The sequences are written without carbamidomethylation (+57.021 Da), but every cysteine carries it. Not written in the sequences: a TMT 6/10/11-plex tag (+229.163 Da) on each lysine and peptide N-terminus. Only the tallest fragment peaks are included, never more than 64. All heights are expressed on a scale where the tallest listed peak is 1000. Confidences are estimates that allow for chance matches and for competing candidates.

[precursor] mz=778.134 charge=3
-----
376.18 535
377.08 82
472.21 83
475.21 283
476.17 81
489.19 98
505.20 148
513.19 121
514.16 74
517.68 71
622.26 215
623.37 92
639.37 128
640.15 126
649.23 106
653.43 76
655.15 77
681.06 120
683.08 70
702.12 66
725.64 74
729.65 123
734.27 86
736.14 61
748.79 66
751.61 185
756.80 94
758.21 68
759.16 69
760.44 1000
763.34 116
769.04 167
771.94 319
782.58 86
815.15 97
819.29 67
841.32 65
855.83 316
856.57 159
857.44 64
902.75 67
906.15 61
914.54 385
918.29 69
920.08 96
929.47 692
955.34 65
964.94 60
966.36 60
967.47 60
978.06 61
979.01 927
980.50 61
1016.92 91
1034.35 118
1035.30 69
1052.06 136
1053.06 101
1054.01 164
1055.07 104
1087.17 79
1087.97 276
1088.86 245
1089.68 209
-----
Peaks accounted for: y1 +K = 376.18, y2 +E = 505.20, y4^2 +KD = 489.19, y5 +G = 1034.35, y5^2 = 517.68, y14^2 = 1016.92, b4 = 702.12, b13^2 = 914.54, b14^2 +E = 979.01, prec-18^3 = 771.94, y1 13C = 377.08, y5 13C = 1035.30
Peptide call: ACQIIASILVGKDEK
Estimated confidence: 0.98
Formula: C95[13C]12H185N22[15N]3O29S
Theoretical neutral mass: 2331.3804 Da
Share of listed intensity explained: 29%
Bonds covered: 6 of 14
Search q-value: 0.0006
From protein: DNA-directed RNA polymerase subunit (Polr3a, B2RXC6)
Measured neutral mass: 2331.380 Da
Order not fixed by the main ion series: C2-I4, I5-V10, K12-D13

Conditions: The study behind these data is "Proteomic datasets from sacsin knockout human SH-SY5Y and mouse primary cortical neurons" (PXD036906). Sampled organism(s): Mus musculus. Digestion protease: trypsin. Which fragmentation method? CID. Expect fragment mass errors of up to 0.5 m/z.